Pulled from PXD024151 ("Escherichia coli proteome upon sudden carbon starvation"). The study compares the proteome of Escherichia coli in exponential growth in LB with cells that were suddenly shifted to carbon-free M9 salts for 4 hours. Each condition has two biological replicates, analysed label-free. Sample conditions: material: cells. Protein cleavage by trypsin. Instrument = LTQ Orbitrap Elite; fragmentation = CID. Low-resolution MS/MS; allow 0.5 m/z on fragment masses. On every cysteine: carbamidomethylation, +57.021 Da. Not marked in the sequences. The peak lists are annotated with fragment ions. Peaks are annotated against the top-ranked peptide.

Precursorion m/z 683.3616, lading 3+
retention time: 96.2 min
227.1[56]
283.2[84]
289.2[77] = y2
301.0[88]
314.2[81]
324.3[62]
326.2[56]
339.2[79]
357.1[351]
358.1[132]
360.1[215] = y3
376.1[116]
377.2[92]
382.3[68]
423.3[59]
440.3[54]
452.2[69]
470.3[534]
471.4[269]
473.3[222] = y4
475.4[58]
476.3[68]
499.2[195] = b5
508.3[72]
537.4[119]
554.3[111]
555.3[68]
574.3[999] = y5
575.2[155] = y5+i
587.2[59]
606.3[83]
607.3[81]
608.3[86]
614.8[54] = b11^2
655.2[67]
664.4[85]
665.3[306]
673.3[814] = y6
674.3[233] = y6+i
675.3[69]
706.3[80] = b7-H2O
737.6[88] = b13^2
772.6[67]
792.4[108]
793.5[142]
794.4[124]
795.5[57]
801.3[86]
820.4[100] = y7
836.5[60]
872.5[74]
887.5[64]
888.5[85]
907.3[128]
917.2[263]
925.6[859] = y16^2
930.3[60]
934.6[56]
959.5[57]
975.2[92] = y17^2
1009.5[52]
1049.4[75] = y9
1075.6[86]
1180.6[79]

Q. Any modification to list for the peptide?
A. No, there is none to report.

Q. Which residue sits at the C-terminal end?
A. R = arginine.

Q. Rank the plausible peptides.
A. VVDGKPQFQDNFVTLANR
Confidence in the match: 99%

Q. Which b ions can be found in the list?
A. b5, b11 and b13.

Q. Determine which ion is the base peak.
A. At m/z 574.3 the ion is y5, which denotes the last 5 residues (TLANR), charge 1+.

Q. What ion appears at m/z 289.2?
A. The ion observed at m/z 289.2 is y2. It represents the last 2 residues (NR), charge 1+.

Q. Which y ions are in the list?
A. y2, y3, y4, y5, y6, y7, y9, y16 and y17.